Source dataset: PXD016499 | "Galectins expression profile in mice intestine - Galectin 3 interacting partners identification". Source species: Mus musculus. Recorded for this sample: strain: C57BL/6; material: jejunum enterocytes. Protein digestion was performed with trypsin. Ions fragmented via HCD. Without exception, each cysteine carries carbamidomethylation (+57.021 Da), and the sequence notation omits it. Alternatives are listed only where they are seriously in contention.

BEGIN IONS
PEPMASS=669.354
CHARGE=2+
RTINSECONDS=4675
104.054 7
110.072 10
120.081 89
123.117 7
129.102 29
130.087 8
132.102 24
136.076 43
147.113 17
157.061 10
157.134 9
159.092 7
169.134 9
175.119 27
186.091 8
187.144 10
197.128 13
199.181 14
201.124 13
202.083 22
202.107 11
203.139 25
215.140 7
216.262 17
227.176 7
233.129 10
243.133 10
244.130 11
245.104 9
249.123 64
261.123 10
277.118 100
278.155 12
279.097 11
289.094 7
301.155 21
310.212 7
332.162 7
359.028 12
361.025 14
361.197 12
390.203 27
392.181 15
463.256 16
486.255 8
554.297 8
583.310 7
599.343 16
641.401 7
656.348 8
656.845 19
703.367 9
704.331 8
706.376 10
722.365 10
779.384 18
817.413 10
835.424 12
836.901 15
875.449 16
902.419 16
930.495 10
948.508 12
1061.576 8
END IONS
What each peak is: 132.10 [y1], 203.14 [y2], 463.26 [y4], 706.38 [y6], 835.42 [y7], 948.51 [y8], 277.12 [b2], 390.20 [b3], 875.45 [b7], 817.41 [y7-H2O], 930.50 [y8-H2O], 249.12 [a2], 199.18 [internal LL-CO], 215.14 [internal EL-CO], 227.18 [internal LL], 233.13 [internal PY-CO], 243.13 [internal EL], 244.13 [internal KD], 261.12 [internal PY], 332.16 [internal PYA], 486.26 [internal LEKD], 120.08 [imm F], 136.08 [imm Y]
Candidate: FELLEKDPYAL, 0.99
Modifications: none
Bonds covered: 7 of 10
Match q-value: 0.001
Protein: Melanoma inhibitory activity protein 2 (Mia2, Q91ZV0)
Location: 1090-1100
Measured neutral mass: 1336.693 Da
Stretches of unproven order: F1-E2, K6-D7, P8-Y9